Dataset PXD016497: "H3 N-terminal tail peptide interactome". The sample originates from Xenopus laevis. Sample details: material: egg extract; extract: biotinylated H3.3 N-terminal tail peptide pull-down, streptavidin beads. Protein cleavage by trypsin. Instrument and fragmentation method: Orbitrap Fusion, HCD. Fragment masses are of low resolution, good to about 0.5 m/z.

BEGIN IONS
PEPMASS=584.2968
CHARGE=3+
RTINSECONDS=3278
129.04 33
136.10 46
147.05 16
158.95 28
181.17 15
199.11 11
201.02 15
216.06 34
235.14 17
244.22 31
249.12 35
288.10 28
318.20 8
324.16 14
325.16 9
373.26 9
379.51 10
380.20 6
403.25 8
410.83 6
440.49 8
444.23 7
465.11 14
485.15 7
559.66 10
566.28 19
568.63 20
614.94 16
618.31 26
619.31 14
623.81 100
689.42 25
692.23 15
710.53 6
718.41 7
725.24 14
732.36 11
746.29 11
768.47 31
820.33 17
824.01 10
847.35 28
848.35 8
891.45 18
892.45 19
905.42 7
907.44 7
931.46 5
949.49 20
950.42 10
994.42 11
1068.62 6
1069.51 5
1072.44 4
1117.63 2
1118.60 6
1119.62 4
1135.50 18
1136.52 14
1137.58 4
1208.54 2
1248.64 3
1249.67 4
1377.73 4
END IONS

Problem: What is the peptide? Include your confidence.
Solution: SQSAEIWEKLNFGNK
Reliability: 99%
Alternative assignments: none

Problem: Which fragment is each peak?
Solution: 147.05 y1 +K, 318.20 y3 +GN, 465.11 y4 +F, 692.23 y6 +LN, 820.33 y7 +K, 410.83 y7^2, 949.49 y8 +E, 1135.50 y9 +W, 568.63 y9^2, 379.51 y9^3, 1248.64 y10 +I, 1377.73 y11 +E, 689.42 y11^2, 725.24 y12^2 +A, 768.47 y13^2 +S, 216.06 b2 +SQ, 746.29 b13^2, 129.04 y1-H2O, 1118.60 y9-NH3, 485.15 b5-H2O, 158.95 imm. W, 950.42 y8 isotope, 1119.62 y9-NH3 isotope, 1136.52 y9 isotope